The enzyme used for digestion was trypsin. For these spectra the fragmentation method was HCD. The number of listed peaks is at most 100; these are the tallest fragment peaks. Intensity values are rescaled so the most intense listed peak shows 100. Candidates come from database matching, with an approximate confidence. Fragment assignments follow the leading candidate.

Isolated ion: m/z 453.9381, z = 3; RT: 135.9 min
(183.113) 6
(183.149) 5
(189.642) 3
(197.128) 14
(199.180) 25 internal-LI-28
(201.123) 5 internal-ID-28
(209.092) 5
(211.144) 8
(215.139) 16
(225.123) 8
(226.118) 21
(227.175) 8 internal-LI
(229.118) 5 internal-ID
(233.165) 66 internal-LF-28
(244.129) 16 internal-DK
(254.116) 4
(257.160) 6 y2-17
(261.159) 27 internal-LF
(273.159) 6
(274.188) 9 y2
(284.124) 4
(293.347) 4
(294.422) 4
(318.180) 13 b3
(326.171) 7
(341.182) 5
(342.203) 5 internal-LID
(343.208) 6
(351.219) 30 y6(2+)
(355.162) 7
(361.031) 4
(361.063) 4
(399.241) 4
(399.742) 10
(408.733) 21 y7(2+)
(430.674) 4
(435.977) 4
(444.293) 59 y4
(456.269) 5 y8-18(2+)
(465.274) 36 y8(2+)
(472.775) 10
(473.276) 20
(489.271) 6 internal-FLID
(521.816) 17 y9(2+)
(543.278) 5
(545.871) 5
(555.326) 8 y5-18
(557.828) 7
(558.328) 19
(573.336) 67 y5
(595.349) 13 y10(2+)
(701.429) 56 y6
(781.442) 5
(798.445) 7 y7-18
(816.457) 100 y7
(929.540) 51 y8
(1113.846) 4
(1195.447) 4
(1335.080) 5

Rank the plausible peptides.
GLFLIDKEGIVR
Posterior probability: 99%

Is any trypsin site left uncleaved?
1 (after K7).

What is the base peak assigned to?
The peak at m/z 816.457 comes from y7, that is, the last 7 residues (DKEGIVR), charge 1+.

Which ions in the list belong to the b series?
b3.

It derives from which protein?
Thioredoxin peroxidase (CT1492, Q8KCD0), residues 127 to 138.